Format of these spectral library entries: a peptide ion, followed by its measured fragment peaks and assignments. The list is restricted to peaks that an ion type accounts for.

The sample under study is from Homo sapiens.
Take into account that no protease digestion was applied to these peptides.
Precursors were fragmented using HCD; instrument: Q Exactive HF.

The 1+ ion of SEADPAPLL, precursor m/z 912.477
  70.066 : 18 <imm(P)>
  84.046 : 2 <imm(E-H2O)>
  86.098 : 6 <imm(L/I)>
  141.104 : 5 <internal PA-CO>
  169.099 : 13 <internal PA>
  183.151 : 23 <internal PL-CO>
  185.094 : 1 <internal DP-CO>
  189.088 : 3 <a(2)>
  211.146 : 54 <internal PL>
  213.089 : 2 <internal DP>
  217.084 : 21 <b(2)>
  245.188 : 8 <y(2)>
  266.153 : 4 <internal PAP>
  284.126 : 10 <internal ADP>
  288.121 : 6 <b(3)>
  324.230 : 2 <y(3)-H2O>
  342.241 : 100 <y(3)>
  355.164 : 5 <internal ADPA>
  379.237 : 9 <internal PAPL>
  385.139 : 7 <b(4)-H2O>
  403.149 : 20 <b(4)>
  413.279 : 6 <y(4)>
  482.192 : 5 <b(5)-H2O>
  500.203 : 8 <b(5)>
  510.333 : 23 <y(5)>
  553.230 : 8 <b(6)-H2O>
  571.241 : 31 <b(6)>
  625.362 : 2 <y(6)>
  668.294 : 2 <b(7)>
  781.378 : 3 <b(8)>
ID confidence: 99%

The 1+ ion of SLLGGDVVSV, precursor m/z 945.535
  72.082 : 41 <imm(V)>
  86.098 : 66 <imm(L/I)>
  173.130 : 22 <a(2)>
  187.110 : 14 <y(2)-H2O>
  201.125 : 55 <b(2)>
  205.120 : 11 <y(2)>
  272.127 : 16 <internal GDV>
  286.178 : 11 <y(3)-H2O>
  304.189 : 9 <y(3)>
  314.173 : 11 <internal DVV>
  314.210 : 33 <b(3)>
  329.148 : 56 <internal GGDV>
  343.164 : 100 <internal LGGD>
  371.232 : 11 <b(4)>
  410.243 : 13 <b(5)-H2O>
  525.271 : 78 <b(6)-H2O>
  543.282 : 56 <b(6)>
  614.357 : 38 <a(7)>
  624.340 : 47 <b(7)-H2O>
  642.352 : 50 <b(7)>
  741.419 : 10 <b(8)>
ID confidence: 99%

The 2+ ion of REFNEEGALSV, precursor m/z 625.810
  102.056 : 16 <imm(E)>
  118.088 : 26 <y(1)>
  120.082 : 19 <imm(F)>
  187.109 : 11 <y(2)-H2O>
  205.120 : 100 <y(2)>
  300.193 : 5 <y(3)-H2O>
  338.658 : 5 <b(5)++>
  403.182 : 11 <b(6)++>
  431.693 : 15 <b(7)++>
  547.268 : 7 <b(4)>
  558.263 : 6 <b(10)-H2O++>
  676.314 : 8 <b(5)>
  805.353 : 11 <b(6)>
  862.377 : 37 <b(7)>
  905.419 : 23 <a(8)>
  933.413 : 95 <b(8)>
  1018.503 : 33 <a(9)>
  1046.498 : 34 <b(9)>
  1115.521 : 7 <b(10)-H2O>
ID confidence: 99%